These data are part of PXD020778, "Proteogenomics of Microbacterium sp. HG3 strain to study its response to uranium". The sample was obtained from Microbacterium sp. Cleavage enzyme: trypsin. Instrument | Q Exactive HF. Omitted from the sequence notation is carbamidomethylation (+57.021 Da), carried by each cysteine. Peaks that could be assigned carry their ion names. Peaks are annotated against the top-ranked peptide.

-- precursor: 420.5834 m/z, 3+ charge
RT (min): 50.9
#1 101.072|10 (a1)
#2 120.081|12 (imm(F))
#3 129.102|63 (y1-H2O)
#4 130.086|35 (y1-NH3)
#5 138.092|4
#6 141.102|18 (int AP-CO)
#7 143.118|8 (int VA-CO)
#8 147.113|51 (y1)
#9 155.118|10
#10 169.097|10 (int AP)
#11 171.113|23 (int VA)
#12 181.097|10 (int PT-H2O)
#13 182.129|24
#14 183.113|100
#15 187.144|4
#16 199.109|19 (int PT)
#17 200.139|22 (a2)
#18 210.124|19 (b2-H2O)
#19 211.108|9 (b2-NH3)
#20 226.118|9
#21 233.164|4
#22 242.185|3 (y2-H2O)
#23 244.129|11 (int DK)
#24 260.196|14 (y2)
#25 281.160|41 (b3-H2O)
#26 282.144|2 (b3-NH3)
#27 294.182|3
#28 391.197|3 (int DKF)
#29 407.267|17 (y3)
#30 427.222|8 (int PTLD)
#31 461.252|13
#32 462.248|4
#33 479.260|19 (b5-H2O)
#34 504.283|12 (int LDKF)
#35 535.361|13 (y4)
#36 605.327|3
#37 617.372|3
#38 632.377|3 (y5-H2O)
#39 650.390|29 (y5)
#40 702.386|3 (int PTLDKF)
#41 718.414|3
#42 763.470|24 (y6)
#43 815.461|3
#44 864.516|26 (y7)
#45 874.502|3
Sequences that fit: {"QVAPTLDKFLK": 0.99}
Elemental formula: C59H98N14O16
Calculated mass: 1258.7285 Da
Error: -0.1 ppm
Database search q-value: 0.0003
Observed mass: 1258.728 Da